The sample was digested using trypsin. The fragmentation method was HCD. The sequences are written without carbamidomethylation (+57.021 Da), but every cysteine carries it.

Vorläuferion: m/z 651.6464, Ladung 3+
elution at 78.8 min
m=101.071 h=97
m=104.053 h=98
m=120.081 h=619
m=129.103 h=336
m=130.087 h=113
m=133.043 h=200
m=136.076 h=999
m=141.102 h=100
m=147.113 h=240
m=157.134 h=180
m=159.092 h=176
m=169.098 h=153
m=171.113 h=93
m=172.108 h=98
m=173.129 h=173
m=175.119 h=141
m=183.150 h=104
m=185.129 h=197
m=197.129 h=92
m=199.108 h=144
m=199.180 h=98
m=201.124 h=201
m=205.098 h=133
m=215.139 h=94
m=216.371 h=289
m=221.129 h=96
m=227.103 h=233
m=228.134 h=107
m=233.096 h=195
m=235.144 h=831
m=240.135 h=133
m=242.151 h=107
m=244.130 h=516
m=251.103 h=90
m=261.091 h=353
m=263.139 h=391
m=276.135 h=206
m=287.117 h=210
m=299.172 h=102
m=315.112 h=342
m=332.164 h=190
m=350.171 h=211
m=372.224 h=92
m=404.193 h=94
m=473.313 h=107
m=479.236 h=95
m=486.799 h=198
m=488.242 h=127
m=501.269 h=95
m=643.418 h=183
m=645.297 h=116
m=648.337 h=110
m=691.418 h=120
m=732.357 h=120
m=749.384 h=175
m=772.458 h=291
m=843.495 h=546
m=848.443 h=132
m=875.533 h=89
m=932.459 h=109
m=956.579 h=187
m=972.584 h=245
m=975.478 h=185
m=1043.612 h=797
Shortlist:
* GAIGFAFPGCPETFEKPQ (99%)
Elemental formula: C90H129N21O26S
Error: +1.8 ppm
Share of listed intensity explained: 26%
Backbone bonds with an ion: 9 of 17
Cleavage: one end was not made by the enzyme
Explained peaks: {"101.071": "a2", "120.081": "immonium F", "133.043": "immonium C(cam)", "227.103": "y2-17", "242.151": "b3", "244.130": "y2", "276.135": "internal GFA", "299.172": "b4", "315.112": "internal PGC", "372.224": "y3", "479.236": "y8-18^2", "488.242": "y8^2", "501.269": "y4", "645.297": "y11^2", "648.337": "y5", "732.357": "y6-17", "749.384": "y6", "975.478": "y8"}